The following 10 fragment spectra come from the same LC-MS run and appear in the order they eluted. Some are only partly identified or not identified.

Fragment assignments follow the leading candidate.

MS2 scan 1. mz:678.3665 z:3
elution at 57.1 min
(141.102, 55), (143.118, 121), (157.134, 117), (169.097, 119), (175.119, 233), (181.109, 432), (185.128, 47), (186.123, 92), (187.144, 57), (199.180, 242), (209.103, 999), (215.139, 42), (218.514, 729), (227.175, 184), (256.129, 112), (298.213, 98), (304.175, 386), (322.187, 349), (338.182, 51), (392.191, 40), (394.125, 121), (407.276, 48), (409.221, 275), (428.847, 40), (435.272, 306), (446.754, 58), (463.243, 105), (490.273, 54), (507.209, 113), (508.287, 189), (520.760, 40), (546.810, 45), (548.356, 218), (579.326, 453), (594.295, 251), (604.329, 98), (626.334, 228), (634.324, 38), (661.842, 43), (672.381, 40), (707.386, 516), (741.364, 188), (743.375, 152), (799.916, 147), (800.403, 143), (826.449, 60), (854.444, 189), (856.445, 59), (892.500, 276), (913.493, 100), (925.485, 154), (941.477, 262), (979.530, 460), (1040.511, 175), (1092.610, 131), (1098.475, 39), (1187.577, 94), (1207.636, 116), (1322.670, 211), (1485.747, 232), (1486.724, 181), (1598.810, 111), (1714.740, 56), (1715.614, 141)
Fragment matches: 175.119 y1 +R; 338.182 y2 +Y; 409.221 y3 +A; 508.287 y4 +V; 579.326 y5 +A; 707.386 y6 +Q; 892.500 y7 +K(cam); 446.754 y7^2; 979.530 y8 +S; 490.273 y8^2; 1092.610 y9 +L; 546.810 y9^2; 1207.636 y10 +D; 604.329 y10^2; 1322.670 y11 +D; 661.842 y11^2; 1485.747 y12 +Y; 743.375 y12^2; 1598.810 y13 +I; 799.916 y13^2; 856.445 y14^2 +I; 209.103 b2 +HA; 322.187 b3 +L; 435.272 b4 +I; 548.356 b5 +I; 826.449 b7 +YD; 941.477 b8 +D; 392.191 y3-NH3; 304.175 b3-H2O; 181.109 a2; 407.276 a4; 157.134 internal AL-CO; 185.128 internal AL; 199.180 internal LI-CO; 227.175 internal LI; 298.213 internal ALI; 394.125 internal YDD; 507.209 internal IYDD
Match: HALIIYDDLSK(cam)QAVAYR - fairly confident

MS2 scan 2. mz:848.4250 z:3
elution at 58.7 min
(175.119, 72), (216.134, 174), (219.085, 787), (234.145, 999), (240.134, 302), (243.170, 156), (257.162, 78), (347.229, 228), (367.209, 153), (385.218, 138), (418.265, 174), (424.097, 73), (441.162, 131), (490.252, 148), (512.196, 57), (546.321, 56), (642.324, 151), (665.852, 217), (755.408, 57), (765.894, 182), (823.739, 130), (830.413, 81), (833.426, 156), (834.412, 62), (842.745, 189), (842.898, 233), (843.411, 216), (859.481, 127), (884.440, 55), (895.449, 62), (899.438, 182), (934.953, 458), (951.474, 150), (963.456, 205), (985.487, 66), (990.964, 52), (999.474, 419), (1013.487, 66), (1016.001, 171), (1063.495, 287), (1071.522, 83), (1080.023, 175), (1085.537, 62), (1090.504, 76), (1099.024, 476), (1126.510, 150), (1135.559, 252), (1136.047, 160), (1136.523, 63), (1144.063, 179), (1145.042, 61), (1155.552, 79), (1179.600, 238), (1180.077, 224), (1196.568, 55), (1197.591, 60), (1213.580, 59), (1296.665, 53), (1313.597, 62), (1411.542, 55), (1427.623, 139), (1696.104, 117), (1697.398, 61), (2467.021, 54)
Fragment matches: 234.145 y2 +SK; 347.229 y3 +I; 418.265 y4 +A; 546.321 y5 +Q; 859.481 y8 +LAE; 665.852 y12^2; 765.894 y14^2 +AE; 830.413 y15^2 +E; 951.474 y17^2 +LE; 1016.001 y18^2 +E; 1080.023 y19^2 +Q; 1144.063 y20^2 +Q; 257.162 b2 +K(cam)A; 385.218 b3 +Q; 642.324 b5 +QE; 755.408 b6 +L; 884.440 b7 +E; 1013.487 b8 +E; 1213.580 b10 +AE; 842.898 b14^2; 899.438 b15^2 +L; 934.953 b16^2 +A; 999.474 b17^2 +E; 1063.495 b18^2 +Q; 1099.024 b19^2 +A; 1155.552 b20^2 +I; 216.134 y2-H2O; 1071.522 y19-NH3^2; 1135.559 y20-NH3^2; 240.134 b2-NH3; 367.209 b3-H2O; 990.964 b17-NH3^2; 1090.504 b19-NH3^2; 842.745 precursor-NH3^3
Match: K(cam)AQQELEEAEERADLAEQAISK - leaning or (cam)-KAQQELEEAEERADLAEQAISK - doubtful

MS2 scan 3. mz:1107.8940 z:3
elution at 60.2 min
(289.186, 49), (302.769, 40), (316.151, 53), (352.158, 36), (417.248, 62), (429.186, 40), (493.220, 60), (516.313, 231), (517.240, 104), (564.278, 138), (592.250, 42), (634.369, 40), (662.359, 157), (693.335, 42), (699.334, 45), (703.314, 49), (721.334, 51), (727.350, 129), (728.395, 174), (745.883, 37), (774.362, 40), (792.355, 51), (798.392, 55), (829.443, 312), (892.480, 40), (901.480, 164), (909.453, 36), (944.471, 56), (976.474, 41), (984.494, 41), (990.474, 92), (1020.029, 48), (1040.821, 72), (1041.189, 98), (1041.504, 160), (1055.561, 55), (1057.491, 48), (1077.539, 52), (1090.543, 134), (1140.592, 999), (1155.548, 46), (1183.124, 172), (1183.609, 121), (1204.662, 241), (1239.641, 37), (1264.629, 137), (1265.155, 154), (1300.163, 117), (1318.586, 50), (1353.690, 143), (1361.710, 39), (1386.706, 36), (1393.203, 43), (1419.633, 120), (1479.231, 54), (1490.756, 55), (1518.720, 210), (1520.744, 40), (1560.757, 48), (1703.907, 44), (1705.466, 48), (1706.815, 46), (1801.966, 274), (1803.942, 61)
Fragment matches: 289.186 y3 +AAK; 417.248 y4 +Q; 516.313 y5 +V; 728.395 y7 +PD; 829.443 y8 +T; 944.471 y9 +D; 1140.592 y11 +PV; 1239.641 y12 +V; 1353.690 y14 +GG; 1490.756 y15 +H; 745.883 y15^2; 1801.966 y18 +PLT; 901.480 y18^2; 1183.124 y24^2; 1264.629 y25^2 +Y; 1300.163 y26^2 +A; 1393.203 y27^2 +W; 721.334 b7; 792.355 b8 +A; 1419.633 b14; 1518.720 b15 +V; 1090.543 b22^2; 892.480 y18-H2O^2; 517.240 b6-H2O; 703.314 b7-H2O; 774.362 b8-H2O; 693.335 a7; 316.151 internal VDT
Match: SIYGGGWAYGQAAHVPLTHGGVPVDTPDVQAAK via the M+2 peak - confident

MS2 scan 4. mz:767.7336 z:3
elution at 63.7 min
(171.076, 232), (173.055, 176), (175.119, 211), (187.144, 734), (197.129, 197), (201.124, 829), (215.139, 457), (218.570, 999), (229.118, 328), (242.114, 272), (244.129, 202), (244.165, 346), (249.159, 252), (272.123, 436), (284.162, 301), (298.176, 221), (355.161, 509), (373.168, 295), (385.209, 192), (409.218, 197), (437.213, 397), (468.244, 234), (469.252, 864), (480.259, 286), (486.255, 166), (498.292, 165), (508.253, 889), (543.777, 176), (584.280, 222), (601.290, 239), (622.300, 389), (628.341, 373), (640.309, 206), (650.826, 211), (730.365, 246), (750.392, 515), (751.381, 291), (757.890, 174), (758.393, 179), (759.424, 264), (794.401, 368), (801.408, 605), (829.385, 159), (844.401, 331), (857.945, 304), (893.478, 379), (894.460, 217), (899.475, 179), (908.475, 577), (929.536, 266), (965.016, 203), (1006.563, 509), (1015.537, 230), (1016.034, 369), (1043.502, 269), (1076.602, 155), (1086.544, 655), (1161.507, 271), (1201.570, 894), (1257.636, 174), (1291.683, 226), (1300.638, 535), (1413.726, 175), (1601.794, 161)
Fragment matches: 469.252 y5; 730.365 y7 +FN; 844.401 y8 +N; 1086.544 y10 +GK(cam); 543.777 y10^2; 1201.570 y11 +D; 601.290 y11^2; 1300.638 y12 +V; 650.826 y12^2; 1413.726 y13 +L; 757.890 y14^2 +T; 1601.794 y15 +S; 801.408 y15^2; 857.945 y16^2 +L; 908.475 y17^2 +T; 965.016 y18^2 +L; 1015.537 y19^2 +T; 173.055 b2 +DG; 272.123 b3 +V; 373.168 b4 +T; 486.255 b5 +L; 899.475 y17-H2O^2; 355.161 b4-H2O; 468.244 b5-H2O; 244.129 a3; 385.209 internal LVDG; 758.393 y14^2 M+1; 1016.034 y19^2 M+1
Match: DGVTLTLSTLVDGK(cam)NFNAGGHK - leaning

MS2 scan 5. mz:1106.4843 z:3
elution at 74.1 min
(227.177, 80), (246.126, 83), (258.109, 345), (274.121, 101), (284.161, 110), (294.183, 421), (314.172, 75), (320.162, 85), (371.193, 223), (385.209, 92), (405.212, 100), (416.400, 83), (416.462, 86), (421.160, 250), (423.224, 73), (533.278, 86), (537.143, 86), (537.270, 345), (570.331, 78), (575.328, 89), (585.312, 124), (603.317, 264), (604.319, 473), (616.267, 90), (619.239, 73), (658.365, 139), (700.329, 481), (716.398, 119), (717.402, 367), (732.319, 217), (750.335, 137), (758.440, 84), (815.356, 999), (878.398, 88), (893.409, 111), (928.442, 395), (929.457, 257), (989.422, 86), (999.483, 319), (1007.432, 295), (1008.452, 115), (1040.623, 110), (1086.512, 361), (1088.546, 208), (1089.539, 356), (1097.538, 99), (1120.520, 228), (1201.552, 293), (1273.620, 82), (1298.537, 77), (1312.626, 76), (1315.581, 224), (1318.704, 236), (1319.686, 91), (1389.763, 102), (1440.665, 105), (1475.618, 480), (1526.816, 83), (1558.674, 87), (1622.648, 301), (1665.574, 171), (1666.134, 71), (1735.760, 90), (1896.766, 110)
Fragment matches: 294.183 y2 +FK; 423.224 y3 +E; 537.270 y4 +N; 700.329 y5 +Y; 815.356 y6 +D; 928.442 y7 +I; 999.483 y8 +A; 1086.512 y9 +S; 1201.552 y10 +D; 1315.581 y11 +N; 1475.618 y12 +C(cam); 1622.648 y13 +M(ox); 1735.760 y14 +I; 258.109 b3 +AAD; 750.335 b7; 878.398 b8 +Q; 1007.432 b9 +E; 1120.520 b10 +L; 405.212 y3-H2O; 1298.537 y11-NH3; 619.239 b6-H2O; 732.319 b7-H2O; 989.422 b9-H2O; 246.126 internal IC(cam)-CO; 274.121 internal IC(cam); 371.193 internal LQE; 421.160 internal C(cam)IM(ox); 537.143 internal M(ox)C(cam)ND
Match: AADYDTLQELSTIC(cam)IM(ox)C(cam)NDSAIDYNEFK via the M+1 peak - confident

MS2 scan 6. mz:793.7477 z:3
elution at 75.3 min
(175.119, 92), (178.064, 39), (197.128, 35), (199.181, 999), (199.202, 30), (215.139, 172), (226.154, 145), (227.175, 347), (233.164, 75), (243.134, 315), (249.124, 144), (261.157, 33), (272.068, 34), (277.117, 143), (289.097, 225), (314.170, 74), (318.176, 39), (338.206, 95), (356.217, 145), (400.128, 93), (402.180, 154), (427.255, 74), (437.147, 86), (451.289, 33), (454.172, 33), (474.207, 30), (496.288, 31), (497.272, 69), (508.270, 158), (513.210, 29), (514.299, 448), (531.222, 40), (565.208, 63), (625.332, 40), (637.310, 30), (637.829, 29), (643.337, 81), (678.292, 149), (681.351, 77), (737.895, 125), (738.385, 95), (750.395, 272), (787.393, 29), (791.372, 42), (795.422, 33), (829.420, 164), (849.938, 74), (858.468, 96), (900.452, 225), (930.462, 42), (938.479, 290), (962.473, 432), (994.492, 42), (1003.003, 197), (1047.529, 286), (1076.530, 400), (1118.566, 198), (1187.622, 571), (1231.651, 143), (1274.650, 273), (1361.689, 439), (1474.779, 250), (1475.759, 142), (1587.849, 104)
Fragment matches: 175.119 y1 +R; 508.270 y3 +WF; 637.310 y4 +E; 750.395 y5 +I; 962.473 y7 +PD; 1187.622 y9 +PK; 1274.650 y10 +S; 637.829 y10^2; 1361.689 y11 +S; 681.351 y11^2; 1474.779 y12 +L; 737.895 y12^2; 1587.849 y13 +L; 858.468 y14^2 +Q; 938.479 y15^2 +C(cam); 1003.003 y16^2 +E; 1076.530 y17^2 +F; 227.175 b2 +LI; 791.372 b6; 849.938 y14-NH3^2; 994.492 y16-NH3^2; 199.181 a2; 215.139 internal IE-CO; 226.154 internal PK; 243.134 internal IE; 249.124 internal FE-CO; 277.117 internal FE; 289.097 internal C(cam)Q; 402.180 internal C(cam)QL; 437.147 internal FEC(cam); 531.222 internal EC(cam)QL; 565.208 internal FEC(cam)Q
Match: LIFEC(cam)QLLSSPKPDIEWFR via the M+1 peak - confident

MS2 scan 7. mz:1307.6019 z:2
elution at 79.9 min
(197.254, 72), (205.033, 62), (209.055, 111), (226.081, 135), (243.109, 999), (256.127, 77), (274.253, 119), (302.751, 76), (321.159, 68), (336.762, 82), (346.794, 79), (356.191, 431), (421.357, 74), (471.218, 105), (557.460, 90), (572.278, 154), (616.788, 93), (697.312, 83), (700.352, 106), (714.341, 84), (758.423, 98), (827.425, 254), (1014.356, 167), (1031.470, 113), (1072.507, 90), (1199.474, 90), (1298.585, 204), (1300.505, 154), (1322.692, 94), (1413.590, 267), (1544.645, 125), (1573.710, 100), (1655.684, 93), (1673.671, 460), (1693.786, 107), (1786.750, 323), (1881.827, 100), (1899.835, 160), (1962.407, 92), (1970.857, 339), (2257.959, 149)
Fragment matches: 572.278 y4; 700.352 y6 +GA; 1573.710 y13; 243.109 b2 +NQ; 356.191 b3 +I; 1970.857 b17; 226.081 b2-NH3; 1298.585 precursor-NH3^2
Match: NQIQEEINASYQ(deam)YLAM(ox)GAYFSR via the M+1 peak - doubtful or NQIQEEIN(deam)ASYQYLAM(ox)GAYFSR via the M+1 peak - doubtful

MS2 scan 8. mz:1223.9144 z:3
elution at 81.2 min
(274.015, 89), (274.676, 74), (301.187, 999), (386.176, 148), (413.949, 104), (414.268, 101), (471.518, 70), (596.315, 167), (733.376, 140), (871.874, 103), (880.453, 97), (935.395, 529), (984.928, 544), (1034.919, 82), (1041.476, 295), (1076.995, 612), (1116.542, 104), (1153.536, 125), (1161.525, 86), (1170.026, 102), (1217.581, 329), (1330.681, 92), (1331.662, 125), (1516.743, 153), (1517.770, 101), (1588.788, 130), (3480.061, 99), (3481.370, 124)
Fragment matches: 301.187 y3 +PGK; 414.268 y4 +I; 1116.542 y10; 1217.581 y11 +T; 1330.681 y12 +I; 1516.743 y13 +W; 386.176 b3 +NRD; 596.315 b5 +PL; 733.376 b6 +H; 880.453 b7 +F; 1153.536 b10 +TGD; 935.395 b16^2; 984.928 b17^2 +V; 1041.476 b18^2 +L; 1076.995 b19^2 +A; 1170.026 b20^2 +W; 1161.525 b20-NH3^2
Match: NRDPLHFTGDLDDEDEVLAWITDDETLEIPGK via the M+1 peak - fairly confident

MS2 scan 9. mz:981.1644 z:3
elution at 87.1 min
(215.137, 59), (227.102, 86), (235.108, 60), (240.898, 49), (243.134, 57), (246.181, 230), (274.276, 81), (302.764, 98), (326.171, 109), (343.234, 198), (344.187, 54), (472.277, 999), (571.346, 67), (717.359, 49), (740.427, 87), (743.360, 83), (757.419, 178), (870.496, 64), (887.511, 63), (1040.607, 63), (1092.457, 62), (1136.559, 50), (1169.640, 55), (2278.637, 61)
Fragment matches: 246.181 y2 +VK; 472.277 y4 +PE; 571.346 y5 +V; 757.419 y6 +W; 870.496 y7 +L; 1040.607 y9 +GL; 1169.640 y10 +E; 227.102 internal PE; 326.171 internal VPE
Match: TAWSNSIPMFIGNTSYEGLLWVPEVK via the M+2 peak - fairly confident

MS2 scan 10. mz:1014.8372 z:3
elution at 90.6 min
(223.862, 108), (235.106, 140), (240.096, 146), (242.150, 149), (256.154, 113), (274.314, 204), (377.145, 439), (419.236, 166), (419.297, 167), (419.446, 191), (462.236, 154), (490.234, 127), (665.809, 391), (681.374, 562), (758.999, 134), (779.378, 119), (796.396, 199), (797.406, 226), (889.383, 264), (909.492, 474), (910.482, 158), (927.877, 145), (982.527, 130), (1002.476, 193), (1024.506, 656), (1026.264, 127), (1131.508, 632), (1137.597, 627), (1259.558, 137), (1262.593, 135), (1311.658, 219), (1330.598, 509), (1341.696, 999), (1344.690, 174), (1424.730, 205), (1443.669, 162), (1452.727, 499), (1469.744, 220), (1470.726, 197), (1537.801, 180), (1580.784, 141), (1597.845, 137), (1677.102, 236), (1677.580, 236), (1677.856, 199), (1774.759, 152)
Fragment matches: 419.236 y3 +MLR; 681.374 y5 +YV; 796.396 y6 +D; 909.492 y7 +I; 1024.506 y8 +D; 1137.597 y9 +L; 1341.696 y11 +GF; 1469.744 y12 +Q; 889.383 b7; 1002.476 b8 +I; 1131.508 b9 +E; 1259.558 b10 +Q; 1330.598 b11 +A; 665.809 b11^2; 1443.669 b12 +L; 779.378 y6-NH3; 1452.727 y12-NH3; 1580.784 y13-NH3; 242.150 internal LQ; 797.406 y6 M+1
Match: RPEYNDNIEQALQQGFLDIDYVMLR via the M+2 peak - confident

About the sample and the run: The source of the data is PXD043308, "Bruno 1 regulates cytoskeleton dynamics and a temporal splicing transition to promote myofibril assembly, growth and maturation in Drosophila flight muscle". The specimen is from Drosophila melanogaster. Digestion was done with trypsin. Acquisition details: instrument Q Exactive HF, fragmentation HCD.